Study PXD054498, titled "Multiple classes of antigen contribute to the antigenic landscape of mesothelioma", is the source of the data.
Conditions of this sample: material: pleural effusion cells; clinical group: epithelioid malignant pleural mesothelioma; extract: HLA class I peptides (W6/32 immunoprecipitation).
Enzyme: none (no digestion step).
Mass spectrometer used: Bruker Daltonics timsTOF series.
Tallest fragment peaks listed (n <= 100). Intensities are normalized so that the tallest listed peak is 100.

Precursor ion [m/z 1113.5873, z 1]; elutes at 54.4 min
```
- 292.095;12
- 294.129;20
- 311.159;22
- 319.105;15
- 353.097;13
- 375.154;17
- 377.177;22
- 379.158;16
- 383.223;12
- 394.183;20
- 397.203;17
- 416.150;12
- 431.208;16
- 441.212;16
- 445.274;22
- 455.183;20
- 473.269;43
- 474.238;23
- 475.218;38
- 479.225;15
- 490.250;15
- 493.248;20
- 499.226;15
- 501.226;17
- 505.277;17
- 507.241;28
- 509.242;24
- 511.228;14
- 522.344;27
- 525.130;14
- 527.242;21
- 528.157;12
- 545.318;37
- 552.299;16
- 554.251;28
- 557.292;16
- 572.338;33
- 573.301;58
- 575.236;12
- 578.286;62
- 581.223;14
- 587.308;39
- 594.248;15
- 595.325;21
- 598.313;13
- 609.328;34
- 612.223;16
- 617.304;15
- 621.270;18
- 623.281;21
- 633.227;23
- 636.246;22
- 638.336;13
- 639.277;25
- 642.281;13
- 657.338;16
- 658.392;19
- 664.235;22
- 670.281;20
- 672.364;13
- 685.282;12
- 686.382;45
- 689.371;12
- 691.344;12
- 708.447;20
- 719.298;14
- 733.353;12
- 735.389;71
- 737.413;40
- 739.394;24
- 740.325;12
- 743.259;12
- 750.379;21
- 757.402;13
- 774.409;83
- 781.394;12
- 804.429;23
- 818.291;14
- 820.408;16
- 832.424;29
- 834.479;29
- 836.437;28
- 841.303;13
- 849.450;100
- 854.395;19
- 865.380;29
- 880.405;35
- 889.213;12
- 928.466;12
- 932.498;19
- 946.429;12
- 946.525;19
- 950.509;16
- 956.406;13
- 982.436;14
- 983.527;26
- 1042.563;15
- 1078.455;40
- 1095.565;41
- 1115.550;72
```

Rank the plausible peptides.
VYNPVIYVF
Match probability: 99%

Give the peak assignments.
b3 (377.18) | b4 (474.24) | b5 (573.30) | a6 (658.39) | b6 (686.38) | y6 (737.41) | b7-NH3 (832.42) | b7 (849.45) | p-H2O (1095.57)

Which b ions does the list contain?
b3, b4, b5, b6 and b7.

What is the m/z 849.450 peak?
The peak at m/z 849.450 belongs to b7, i.e. the first 7 residues (VYNPVIY), charge 1+.

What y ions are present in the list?
y6.